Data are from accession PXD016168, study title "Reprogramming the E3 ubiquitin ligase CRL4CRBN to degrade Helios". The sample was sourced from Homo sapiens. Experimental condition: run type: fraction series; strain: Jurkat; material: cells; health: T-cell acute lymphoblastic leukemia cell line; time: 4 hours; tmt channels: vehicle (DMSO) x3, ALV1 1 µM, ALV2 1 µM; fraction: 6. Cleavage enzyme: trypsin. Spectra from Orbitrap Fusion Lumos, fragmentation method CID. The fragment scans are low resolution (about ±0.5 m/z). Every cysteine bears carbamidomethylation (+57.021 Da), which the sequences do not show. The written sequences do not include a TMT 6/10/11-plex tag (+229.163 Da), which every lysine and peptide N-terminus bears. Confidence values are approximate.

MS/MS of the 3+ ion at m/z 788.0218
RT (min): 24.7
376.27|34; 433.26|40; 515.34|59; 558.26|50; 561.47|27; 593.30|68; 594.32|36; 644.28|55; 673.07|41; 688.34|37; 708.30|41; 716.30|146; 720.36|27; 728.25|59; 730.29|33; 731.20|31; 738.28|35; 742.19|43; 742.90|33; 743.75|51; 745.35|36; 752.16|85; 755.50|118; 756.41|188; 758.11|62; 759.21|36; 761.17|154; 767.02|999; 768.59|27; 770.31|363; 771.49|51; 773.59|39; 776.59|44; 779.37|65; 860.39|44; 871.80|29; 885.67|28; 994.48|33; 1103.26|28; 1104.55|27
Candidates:
1. DTLEGDNM(ox)YTCSHCGK, probability 0.90
Modified residues: oxidation on M8
Calculated monoisotopic mass: 2361.0441 Da
Mass error: -0.2 ppm
Explained intensity: 12%
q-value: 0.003
Observed mass: 2361.044 Da
Order not shown by the fragments: D1-E4, N7-M8, Y9-S12
Ion assignments: 376.27 y(1), 433.26 y(2), 561.47 b(8)++, 593.30 y(3), 688.34 b(4), 730.29 y(4), 745.35 b(5), 752.16 y(10)++, 860.39 b(6)